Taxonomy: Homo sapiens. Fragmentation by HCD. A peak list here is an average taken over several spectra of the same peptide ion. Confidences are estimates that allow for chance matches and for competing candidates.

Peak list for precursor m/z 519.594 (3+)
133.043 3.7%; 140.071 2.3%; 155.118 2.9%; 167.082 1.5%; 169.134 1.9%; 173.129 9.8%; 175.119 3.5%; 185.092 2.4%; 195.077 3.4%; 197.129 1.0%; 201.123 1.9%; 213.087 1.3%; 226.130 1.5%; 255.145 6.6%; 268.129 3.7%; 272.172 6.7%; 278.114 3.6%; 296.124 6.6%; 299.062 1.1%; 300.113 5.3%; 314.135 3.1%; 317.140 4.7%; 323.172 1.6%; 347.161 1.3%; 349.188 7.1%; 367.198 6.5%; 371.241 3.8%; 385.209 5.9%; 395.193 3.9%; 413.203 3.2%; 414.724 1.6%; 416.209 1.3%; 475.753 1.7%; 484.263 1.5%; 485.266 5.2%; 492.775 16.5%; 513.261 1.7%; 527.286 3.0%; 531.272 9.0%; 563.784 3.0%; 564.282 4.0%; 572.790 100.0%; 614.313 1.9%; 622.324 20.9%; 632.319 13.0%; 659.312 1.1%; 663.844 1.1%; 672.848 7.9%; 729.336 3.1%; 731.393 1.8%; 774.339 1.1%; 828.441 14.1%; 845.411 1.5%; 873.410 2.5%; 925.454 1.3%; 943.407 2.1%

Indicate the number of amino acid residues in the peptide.
13 amino acid residues.

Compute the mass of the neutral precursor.
Neutral mass = 3 × (m/z − 1.00728) = 1555.760 Da.

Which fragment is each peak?
y1 +R (175.119); y2 +P (272.172); y3 +V (371.241); y4 +C(cam) (531.272); y5 +T (632.319); y6 +V (731.393); y7 +P (828.441); y7^2 (414.724); y8^2 +R (492.775); y9^2 +C(cam) (572.790); y10^2 +V (622.324); y11^2 +T (672.848); b2 +Q(pyro)T (213.087); b3 +T (314.135); b4 +V (413.203); b6 +C(cam)R (729.336); b8 +PV (925.454); y2-NH3 (255.145); y4-H2O (513.261); y5-H2O (614.313); y8-NH3^2 (484.263); y9-H2O^2 (563.784); y9-NH3^2 (564.282); y11-H2O^2 (663.844); b2-H2O (195.077); b3-H2O (296.124); b4-H2O (395.193); a2 (185.092); a4 (385.209); internal PV-CO (169.134); internal TV-CO (173.129); internal PV (197.129); internal TV (201.123); internal C(cam)R (317.140); internal VC(cam)R (416.209); Imm-C(cam) (133.043)

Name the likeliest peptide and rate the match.
- Q(pyro)TTVC(cam)RPVTC(cam)VPR (very strong)